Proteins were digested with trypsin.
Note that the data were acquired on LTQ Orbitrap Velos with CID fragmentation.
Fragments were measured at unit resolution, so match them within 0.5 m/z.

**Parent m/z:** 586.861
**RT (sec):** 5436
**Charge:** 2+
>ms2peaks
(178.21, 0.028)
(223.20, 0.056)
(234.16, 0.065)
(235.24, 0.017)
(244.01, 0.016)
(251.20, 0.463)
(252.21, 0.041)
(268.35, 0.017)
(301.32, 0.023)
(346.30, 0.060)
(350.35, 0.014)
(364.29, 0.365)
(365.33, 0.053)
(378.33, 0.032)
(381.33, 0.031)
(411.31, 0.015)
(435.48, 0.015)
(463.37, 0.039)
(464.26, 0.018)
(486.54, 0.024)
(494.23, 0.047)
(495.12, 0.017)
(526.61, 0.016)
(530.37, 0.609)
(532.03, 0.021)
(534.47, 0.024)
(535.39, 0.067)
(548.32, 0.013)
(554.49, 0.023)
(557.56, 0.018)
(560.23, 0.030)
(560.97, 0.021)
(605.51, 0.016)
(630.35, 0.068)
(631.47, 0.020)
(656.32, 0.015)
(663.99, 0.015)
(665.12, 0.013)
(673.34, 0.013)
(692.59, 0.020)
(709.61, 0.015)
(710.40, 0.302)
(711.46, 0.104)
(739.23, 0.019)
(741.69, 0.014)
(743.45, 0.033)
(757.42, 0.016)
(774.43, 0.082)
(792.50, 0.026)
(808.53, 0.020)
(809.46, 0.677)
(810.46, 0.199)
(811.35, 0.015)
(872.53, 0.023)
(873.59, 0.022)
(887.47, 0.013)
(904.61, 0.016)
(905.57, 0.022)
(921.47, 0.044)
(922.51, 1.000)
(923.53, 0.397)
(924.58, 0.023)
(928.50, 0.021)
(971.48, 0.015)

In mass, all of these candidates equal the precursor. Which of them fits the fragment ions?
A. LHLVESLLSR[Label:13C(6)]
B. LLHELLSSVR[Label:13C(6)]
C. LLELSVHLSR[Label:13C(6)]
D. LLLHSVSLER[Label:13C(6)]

The answer is LHLVESLLSR[Label:13C(6)], option A.

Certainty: confident, 99%
Peak annotations: 381.33 [y3], 494.23 [y4], 710.40 [y6], 809.46 [y7], 922.51 [y8], 530.37 [y9^2], 251.20 [b2], 364.29 [b3], 463.37 [b4], 234.16 [b2-17], 346.30 [b3-18], 774.43 [b7-18], 223.20 [a2], 365.33 [b3+i], 495.12 [y4+i], 711.46 [y6+i], 810.46 [y7+i], 923.53 [y8+i]